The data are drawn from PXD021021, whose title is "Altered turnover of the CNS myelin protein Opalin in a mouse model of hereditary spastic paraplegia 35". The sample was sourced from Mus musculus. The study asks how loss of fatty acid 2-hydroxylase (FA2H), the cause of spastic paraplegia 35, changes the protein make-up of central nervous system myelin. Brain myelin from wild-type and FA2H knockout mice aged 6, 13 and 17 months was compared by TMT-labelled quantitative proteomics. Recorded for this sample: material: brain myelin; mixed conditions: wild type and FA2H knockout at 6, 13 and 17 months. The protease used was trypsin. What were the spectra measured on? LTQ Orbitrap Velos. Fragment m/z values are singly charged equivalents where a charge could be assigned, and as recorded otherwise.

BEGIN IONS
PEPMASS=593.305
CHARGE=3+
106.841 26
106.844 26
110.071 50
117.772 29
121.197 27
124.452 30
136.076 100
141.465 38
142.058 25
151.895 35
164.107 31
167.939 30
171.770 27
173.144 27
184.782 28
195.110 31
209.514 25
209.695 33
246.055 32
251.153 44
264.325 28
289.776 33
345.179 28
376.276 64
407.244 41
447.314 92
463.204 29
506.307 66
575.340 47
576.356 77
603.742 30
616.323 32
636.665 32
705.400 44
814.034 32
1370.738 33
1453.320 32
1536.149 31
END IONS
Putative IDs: {"HLVGVC(pam)YTEEEAK(tmt)": "secure"}
Formula: C75[13C]4H125N18[15N]O25S
Intensity explained: 39%
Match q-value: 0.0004
From protein: Cytochrome c1, heme protein, mitochondrial (Cyc1, Q9D0M3)
Location: 134-146
Taxon: Mus musculus
Observed mass: 1776.893 Da
Fragment ions: 136.08 (Imm-Y) | 447.31 (y2) | 576.36 (y3) | 506.31 (b5) | 376.28 (y1) | 110.07 (Imm-H) | 251.15 (b2) | 705.40 (y4) | 407.24 (b4)